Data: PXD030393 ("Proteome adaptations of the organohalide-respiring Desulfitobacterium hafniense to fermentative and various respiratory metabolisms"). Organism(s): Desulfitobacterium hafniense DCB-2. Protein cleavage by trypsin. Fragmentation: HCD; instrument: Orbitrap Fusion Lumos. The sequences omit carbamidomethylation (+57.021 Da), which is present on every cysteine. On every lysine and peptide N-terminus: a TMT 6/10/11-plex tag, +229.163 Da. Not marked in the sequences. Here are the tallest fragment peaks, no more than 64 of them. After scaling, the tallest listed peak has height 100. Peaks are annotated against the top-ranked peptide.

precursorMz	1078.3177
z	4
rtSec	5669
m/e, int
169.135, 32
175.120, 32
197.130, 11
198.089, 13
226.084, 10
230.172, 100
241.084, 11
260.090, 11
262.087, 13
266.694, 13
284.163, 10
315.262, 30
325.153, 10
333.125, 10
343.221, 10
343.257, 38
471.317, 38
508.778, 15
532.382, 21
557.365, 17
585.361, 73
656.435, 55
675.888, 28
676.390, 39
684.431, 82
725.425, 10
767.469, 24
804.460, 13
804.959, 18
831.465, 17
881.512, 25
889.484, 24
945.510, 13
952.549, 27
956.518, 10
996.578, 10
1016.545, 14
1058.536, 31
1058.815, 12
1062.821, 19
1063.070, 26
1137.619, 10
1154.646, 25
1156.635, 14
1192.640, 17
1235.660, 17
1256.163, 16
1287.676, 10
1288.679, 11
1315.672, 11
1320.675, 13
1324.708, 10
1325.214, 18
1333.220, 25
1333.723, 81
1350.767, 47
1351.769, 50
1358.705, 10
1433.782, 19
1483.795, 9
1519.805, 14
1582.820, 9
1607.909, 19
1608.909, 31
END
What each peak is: 169.135 int. PV-CO, 175.120 y1, 197.130 int. PV, 230.172 tag ion, 260.090 int. GDS, 262.087 int. M[+15.9949]N, 266.694 y2++, 284.163 int. PVS, 315.262 a1, 333.125 int. M[+15.9949]NA, 343.257 b1, 471.317 b2, 532.382 y2, 557.365 a3, 585.361 b3, 656.435 a4, 675.888 y10++, 676.390 y10++ isotope, 684.431 b4, 725.425 y11++, 767.469 b5-CH4SO, 804.460 y13++, 804.959 y13++ isotope, 831.465 b5, 881.512 b6-CH4SO, 945.510 b6, 952.549 b7-CH4SO, 996.578 y6, 1016.545 b7, 1137.619 y8-NH3, 1154.646 y8, 1324.708 y23-NH3++, 1325.214 y23-NH3++ isotope, 1333.220 y23++, 1350.767 y10, 1351.769 y10 isotope, 1607.909 y13, 1608.909 y13 isotope
Leading candidate: IQNVM[+15.9949]NAQEGDSLPVSAFVGREDGTVPVGTTAYEKR
Confidence: probable, 90%
PTMs: oxidation on M5
Elemental formula: C180[13C]8H303N49[15N]2O62S
Error: +8.4 ppm
Share of listed intensity explained: 71%
Protein: Pyruvate:ferredoxin oxidoreductase (Dhaf_0054, B8FY18)
Location: 642-677
Order taken from the database: Q8-L13, P14-D23, G24-T25, P27-V28, G29-T30, T31-E34